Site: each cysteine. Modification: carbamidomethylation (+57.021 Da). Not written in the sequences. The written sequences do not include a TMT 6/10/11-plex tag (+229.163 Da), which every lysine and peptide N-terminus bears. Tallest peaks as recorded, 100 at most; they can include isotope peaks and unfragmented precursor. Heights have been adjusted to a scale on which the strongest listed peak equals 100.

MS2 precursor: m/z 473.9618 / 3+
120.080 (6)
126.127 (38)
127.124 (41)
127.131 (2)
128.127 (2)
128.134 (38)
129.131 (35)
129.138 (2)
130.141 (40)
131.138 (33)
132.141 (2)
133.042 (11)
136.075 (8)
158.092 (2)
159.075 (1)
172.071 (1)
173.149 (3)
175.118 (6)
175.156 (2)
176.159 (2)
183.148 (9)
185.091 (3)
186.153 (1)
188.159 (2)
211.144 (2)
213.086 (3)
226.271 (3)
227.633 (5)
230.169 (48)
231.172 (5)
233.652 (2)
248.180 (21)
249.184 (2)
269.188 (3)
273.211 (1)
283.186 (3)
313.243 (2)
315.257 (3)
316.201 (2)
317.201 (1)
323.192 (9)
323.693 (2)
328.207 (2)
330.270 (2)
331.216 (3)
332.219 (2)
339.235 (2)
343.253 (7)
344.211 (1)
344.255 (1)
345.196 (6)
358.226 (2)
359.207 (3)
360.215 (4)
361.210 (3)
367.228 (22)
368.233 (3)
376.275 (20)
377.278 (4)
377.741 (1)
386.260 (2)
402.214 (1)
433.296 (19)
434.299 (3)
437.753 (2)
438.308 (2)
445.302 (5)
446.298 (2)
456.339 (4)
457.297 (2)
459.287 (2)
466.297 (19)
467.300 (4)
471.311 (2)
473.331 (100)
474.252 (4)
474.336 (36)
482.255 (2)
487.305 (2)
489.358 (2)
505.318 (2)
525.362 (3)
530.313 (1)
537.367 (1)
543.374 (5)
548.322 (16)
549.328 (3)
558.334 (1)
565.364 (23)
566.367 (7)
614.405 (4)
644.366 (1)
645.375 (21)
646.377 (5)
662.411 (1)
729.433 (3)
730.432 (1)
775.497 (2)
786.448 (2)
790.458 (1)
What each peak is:
mz,ion
126.127,tag reporter
127.124,tag reporter
127.131,tag reporter
128.127,tag reporter
128.134,tag reporter
129.131,tag reporter
129.138,tag reporter
130.141,tag reporter
131.138,tag reporter
132.141,tag reporter M+1
230.169,tag ion
231.172,tag ion M+1
233.652,b2^2+
283.186,b3^2+
323.192,y4^2+
323.693,y4^2+ M+1
339.235,a1
367.228,b1
368.233,b1 M+1
376.275,y1
377.278,y1 M+1
433.296,y2
434.299,y2 M+1
466.297,b2
467.300,b2 M+1
530.313,y3-H2O
537.367,a3
548.322,y3
549.328,y3 M+1
565.364,b3
566.367,b3 M+1
645.375,y4
646.377,y4 M+1
662.411,b4
775.497,b5
Assignment: HVVPLPDGK (0.99)
Mods: only the fixed ones
Molecular formula: C60[13C]8H112N14[15N]2O16
Precursor mass error: -1.1 ppm
Bond coverage: 8 of 8
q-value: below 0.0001
Protein: E3 ubiquitin-protein ligase RNF213 (RNF213, Q63HN8)
Residues: 597-605
Protein's organism: Homo sapiens
Residues the ladder does not order: none

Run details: Organism of origin: Homo sapiens. The sample: strain: SaOS-2; material: osteosarcoma cells; tmt mix: MST4 overexpression and empty vector control, three replicates each. Proteins were proteolysed with trypsin. Precursors were fragmented using HCD; instrument: Orbitrap Fusion.